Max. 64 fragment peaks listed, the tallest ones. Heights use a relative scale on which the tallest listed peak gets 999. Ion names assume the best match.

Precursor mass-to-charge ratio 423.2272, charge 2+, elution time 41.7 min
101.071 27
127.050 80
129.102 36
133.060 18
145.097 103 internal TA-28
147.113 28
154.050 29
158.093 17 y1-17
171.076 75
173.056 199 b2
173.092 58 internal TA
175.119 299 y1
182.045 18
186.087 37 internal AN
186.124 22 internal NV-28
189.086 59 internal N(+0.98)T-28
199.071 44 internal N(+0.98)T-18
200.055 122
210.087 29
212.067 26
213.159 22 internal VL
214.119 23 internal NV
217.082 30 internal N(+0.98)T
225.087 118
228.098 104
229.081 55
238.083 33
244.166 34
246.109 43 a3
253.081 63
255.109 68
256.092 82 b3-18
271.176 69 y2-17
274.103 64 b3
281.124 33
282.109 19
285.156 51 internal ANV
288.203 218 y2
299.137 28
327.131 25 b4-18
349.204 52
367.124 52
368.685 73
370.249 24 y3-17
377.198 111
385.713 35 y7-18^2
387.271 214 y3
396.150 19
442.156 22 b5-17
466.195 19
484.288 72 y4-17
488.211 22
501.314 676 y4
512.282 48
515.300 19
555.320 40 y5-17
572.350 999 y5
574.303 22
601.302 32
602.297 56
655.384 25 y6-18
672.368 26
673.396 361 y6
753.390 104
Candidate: GN(+0.98)TANVLR (about even, 50%); GN(+0.98)TANVIR (about even, 50%)
Measured neutral mass: 844.440 Da

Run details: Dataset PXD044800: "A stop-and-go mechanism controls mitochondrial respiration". Species: Saccharomyces cerevisiae. Recorded for this sample: material: mitochondria. Proteolysis: trypsin. MS/MS acquired on Orbitrap Exploris 480.